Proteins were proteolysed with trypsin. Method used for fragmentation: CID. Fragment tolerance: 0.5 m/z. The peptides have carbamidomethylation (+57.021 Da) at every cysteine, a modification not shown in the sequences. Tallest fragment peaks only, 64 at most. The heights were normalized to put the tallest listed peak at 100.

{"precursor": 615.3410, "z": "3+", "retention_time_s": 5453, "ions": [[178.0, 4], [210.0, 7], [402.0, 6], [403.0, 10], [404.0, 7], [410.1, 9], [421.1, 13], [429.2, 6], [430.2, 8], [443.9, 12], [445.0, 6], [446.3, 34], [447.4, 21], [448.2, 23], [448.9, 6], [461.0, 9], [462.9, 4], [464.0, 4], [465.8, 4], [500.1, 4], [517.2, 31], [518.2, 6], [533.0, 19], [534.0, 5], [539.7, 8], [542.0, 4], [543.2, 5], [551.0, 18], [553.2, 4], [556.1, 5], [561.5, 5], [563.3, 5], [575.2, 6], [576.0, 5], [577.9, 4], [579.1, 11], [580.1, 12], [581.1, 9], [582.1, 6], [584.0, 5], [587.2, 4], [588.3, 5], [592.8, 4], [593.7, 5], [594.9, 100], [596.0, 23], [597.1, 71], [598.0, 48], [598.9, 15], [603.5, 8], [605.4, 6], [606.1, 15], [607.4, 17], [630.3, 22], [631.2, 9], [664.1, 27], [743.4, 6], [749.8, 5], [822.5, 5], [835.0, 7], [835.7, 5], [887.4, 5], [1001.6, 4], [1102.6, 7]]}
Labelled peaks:
517.2	y4
630.3	y5
743.4	y6
588.3	b5
443.9	b8++
1001.6	b9
551.0	b10++
607.4	b11++
664.1	b12++
835.0	b15++
518.2	y4 M+1
631.2	y5 M+1
Call: FNLNVQAVDVLLDNIR as its M+1 isotope
How sure: 90%
Other possibilities: none found
Elemental formula: C82H135N23O25
Intensity explained: 21%
Backbone bonds with an ion: 7 of 15
Measured neutral mass: 1843.001 Da (M+1 peak)